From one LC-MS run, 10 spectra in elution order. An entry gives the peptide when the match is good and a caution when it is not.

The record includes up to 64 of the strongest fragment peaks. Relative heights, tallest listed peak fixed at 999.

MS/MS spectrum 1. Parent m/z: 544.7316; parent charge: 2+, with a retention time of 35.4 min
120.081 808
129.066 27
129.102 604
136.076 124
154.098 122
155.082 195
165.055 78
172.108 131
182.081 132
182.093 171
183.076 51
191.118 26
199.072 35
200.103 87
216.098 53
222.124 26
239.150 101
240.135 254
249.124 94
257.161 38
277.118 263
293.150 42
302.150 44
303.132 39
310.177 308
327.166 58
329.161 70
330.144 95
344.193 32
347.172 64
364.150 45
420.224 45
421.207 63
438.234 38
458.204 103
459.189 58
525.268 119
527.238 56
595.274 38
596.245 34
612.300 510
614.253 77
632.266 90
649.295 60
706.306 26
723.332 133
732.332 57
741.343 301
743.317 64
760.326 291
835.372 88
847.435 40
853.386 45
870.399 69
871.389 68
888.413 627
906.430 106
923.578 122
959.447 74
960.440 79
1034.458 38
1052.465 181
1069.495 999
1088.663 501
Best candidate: unassigned
Precursor neutral mass: 1087.449 Da
Several fragments fit a peptide of similar m/z: QAFESSQKY (2+, m/z 544.26): y1+ 182.081, b2+ 200.103, y2+ 310.177, b3+ 347.172, y3+ 438.234, y4+ 525.268, y5+ 612.300, y6+ 741.343, y7+ 888.413, b8+ 906.430, y8+ 959.447

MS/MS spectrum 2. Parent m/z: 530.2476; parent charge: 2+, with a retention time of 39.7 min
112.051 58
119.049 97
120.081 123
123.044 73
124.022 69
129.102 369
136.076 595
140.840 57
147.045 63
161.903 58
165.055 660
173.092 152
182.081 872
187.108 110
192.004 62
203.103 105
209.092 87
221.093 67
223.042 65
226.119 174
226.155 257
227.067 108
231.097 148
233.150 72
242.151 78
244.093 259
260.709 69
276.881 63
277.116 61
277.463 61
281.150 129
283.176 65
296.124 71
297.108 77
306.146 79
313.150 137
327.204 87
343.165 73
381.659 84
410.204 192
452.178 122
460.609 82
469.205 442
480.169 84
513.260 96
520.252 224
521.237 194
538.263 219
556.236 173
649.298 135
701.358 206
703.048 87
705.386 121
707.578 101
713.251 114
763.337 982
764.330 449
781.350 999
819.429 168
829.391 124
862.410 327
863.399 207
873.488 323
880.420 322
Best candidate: unassigned
Precursor neutral mass: 1058.481 Da

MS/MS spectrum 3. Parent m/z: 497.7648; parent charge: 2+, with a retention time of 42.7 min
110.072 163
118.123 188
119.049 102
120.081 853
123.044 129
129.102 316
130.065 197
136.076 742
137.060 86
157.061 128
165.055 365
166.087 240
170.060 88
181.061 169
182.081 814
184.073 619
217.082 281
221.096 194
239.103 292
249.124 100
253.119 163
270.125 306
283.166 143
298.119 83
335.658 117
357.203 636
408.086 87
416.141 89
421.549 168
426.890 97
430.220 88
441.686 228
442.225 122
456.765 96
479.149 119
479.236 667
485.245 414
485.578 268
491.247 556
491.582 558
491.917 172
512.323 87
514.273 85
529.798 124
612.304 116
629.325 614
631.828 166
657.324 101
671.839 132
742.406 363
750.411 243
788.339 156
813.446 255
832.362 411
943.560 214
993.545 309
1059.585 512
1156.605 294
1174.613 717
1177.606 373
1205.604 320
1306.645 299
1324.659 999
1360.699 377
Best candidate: KTAEAQLAY - moderate, 75%
Precursor neutral mass: 993.515 Da
Fragment annotation:
136.076 → immonium Y
182.081 → y1+
253.119 → y2+
612.304 → b6-NH3+
629.325 → b6+
742.406 → b7+
813.446 → b8+

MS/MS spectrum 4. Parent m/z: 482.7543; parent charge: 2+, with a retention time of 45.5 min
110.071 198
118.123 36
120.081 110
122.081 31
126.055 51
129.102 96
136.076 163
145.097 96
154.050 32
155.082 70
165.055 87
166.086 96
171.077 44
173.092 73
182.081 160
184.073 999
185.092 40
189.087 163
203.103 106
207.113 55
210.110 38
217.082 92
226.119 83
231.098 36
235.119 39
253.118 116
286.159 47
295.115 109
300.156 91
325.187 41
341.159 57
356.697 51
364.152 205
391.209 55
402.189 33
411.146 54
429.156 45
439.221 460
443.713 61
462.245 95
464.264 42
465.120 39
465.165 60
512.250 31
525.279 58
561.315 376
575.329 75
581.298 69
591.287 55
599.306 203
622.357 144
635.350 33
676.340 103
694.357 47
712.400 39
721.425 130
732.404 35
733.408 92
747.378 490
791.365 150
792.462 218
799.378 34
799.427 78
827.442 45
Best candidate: HPVQHISF - strong, 85%
Monoisotopic mass: 963.4926 Da
Species: Homo sapiens
Precursor neutral mass: 963.494 Da
Fragment annotation:
110.071 → immonium H
120.081 → immonium F
166.086 → y1+
235.119 → b2+
253.118 → y2+
300.156 → b5++
356.697 → b6++
391.209 → b7-H2O++
462.245 → b4+
581.298 → b5-H2O+
599.306 → b5+
799.427 → b7+
827.442 → y7+

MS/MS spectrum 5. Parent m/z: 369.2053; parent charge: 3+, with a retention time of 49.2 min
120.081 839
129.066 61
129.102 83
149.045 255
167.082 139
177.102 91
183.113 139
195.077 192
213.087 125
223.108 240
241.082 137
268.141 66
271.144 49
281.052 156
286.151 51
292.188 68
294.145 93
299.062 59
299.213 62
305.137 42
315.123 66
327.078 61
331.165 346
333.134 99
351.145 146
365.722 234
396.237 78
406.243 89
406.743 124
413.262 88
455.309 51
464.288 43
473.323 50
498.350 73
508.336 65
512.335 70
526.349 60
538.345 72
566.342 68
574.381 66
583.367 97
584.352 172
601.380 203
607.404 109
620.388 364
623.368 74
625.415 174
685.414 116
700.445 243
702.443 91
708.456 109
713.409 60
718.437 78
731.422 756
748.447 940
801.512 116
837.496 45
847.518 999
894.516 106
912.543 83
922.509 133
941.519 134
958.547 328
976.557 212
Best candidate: EEVQRKLGF - strong, 90%
Monoisotopic mass: 1104.5928 Da
Precursor neutral mass: 1104.594 Da
Fragment annotation:
120.081 → immonium F
223.108 → y2+
241.082 → b2-H2O+
413.262 → int QRK
455.309 → int RKLG
464.288 → y4+
526.349 → int QRKL
620.388 → y5+
731.422 → y6-NH3+
748.447 → y6+
847.518 → y7+
922.509 → b8-H2O+
958.547 → y8-H2O+
976.557 → y8+

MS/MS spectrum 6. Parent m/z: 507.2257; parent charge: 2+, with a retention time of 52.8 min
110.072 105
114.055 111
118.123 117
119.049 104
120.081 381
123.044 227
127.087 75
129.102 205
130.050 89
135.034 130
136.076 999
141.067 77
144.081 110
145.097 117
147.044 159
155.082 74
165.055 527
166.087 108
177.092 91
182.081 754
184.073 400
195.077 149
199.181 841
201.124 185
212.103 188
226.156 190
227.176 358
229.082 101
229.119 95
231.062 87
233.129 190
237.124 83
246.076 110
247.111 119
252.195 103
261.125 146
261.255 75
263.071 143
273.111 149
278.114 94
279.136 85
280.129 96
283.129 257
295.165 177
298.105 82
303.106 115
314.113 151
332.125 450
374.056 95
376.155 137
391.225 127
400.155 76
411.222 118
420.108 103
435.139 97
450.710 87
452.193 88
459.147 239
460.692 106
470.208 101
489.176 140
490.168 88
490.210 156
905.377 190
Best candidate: unassigned
Precursor neutral mass: 1012.437 Da

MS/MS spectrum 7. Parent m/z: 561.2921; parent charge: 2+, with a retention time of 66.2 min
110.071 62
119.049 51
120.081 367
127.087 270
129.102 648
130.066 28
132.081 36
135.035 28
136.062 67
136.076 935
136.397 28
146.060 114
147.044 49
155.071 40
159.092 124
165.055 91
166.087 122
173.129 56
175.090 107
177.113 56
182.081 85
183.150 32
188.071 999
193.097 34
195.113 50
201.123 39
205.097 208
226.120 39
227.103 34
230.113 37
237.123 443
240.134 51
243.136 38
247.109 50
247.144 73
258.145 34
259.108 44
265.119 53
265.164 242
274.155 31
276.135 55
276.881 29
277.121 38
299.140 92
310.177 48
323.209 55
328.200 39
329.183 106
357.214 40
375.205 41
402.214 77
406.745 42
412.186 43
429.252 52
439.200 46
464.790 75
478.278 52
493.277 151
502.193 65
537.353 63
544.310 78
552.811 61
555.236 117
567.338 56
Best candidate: no peptide assigned
Precursor neutral mass: 1120.570 Da

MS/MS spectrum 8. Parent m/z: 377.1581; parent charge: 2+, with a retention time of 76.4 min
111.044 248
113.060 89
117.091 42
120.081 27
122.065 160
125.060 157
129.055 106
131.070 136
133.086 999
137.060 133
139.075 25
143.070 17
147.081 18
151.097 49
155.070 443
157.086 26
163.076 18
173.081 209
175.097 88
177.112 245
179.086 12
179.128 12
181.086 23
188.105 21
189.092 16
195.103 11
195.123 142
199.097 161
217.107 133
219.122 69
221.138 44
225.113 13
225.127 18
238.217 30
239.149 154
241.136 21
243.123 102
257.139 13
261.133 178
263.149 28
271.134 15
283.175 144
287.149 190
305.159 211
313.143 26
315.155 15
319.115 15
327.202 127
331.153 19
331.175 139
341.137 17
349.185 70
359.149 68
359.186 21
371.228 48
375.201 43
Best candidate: unidentified
Precursor neutral mass: 752.302 Da

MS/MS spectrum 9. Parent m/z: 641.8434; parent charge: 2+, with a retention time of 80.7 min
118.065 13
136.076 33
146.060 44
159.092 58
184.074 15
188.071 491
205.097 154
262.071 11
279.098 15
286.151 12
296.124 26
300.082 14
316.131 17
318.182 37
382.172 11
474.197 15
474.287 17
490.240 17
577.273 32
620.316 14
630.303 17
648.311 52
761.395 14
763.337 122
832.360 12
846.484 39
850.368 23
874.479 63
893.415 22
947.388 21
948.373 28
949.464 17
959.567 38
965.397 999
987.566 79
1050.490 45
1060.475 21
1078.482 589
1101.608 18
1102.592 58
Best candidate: YPSRIGSIINY - strong, 85%
Monoisotopic mass: 1281.6717 Da
Species: Homo sapiens
Precursor neutral mass: 1281.672 Da
Fragment annotation:
136.076 → immonium Y
279.098 → y2-NH3+
296.124 → y2+
761.395 → b7+
846.484 → a8+
874.479 → b8+
959.567 → a9+
987.566 → b9+
1101.608 → b10+
1102.592 → y10-NH3+
Further peaks fit a co-eluting peptide: REFGSADSDLW (2+, m/z 641.79): y1+ 205.097, b2+ 286.151, y2+ 318.182, b4+ 490.240, b5+ 577.273, b6+ 648.311, b7+ 763.337, b8+ 850.368, b9+ 965.397, b10+ 1078.482

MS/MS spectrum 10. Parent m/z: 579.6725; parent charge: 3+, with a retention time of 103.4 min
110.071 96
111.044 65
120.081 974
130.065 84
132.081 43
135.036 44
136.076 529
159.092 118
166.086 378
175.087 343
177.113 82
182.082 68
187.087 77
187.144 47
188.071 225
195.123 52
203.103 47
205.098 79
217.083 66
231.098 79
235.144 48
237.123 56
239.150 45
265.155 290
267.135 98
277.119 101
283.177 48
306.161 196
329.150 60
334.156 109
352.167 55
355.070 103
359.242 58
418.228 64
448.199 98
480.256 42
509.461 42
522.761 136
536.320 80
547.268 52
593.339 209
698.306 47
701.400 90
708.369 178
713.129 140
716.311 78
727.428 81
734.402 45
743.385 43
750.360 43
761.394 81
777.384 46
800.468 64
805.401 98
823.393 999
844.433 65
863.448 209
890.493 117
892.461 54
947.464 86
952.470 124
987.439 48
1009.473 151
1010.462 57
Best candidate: no confident match
Precursor neutral mass: 1735.996 Da

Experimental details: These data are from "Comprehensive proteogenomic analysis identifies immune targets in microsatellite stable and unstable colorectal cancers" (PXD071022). The specimen is from Homo sapiens. Conditions of this sample: material: primary tumor tissue (sigmoid colon); clinical group: colon adenocarcinoma; extract: HLA class I peptides (W6/32 immunoprecipitation). Digestion protocol: none (no protease). Source instrument: Orbitrap Ascend.